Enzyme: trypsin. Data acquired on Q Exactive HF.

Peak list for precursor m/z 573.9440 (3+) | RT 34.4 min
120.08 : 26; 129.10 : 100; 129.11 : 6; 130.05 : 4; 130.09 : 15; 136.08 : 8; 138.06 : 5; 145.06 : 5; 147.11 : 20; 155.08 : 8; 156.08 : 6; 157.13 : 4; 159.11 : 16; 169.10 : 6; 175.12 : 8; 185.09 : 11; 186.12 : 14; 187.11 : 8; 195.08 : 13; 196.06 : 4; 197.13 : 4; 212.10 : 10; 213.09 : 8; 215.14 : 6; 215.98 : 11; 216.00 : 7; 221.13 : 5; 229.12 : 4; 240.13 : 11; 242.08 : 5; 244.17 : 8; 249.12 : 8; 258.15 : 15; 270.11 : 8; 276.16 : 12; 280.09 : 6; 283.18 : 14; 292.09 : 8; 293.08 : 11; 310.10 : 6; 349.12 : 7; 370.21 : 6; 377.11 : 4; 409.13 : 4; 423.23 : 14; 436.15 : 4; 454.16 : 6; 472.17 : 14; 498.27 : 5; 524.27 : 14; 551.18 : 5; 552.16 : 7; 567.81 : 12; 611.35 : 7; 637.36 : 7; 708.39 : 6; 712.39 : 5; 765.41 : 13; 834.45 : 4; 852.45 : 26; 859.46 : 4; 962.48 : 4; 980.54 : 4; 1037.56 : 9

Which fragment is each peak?
120.08,imm F
129.10,y1-H2O
130.09,y1-NH3
147.11,y1
195.08,b2-NH3
212.10,b2
258.15,y2-H2O
270.11,int PDG
276.16,y2
283.18,int PGK
310.10,b3-NH3
370.21,int PGKS
423.23,y3
454.16,b5-NH3
472.17,int PDGSD
498.27,int PGKSGA
524.27,y4
567.81,y11(2+)
637.36,y5
708.39,y6
765.41,y7
834.45,y8-H2O
852.45,y8
980.54,y9
1037.56,y10

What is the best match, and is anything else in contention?
#1 NPDGSDPGKSGALTFEK, probability 0.99

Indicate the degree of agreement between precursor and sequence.
Compared with the calculated m/z (573.9443), the error amounts to -0.6 ppm.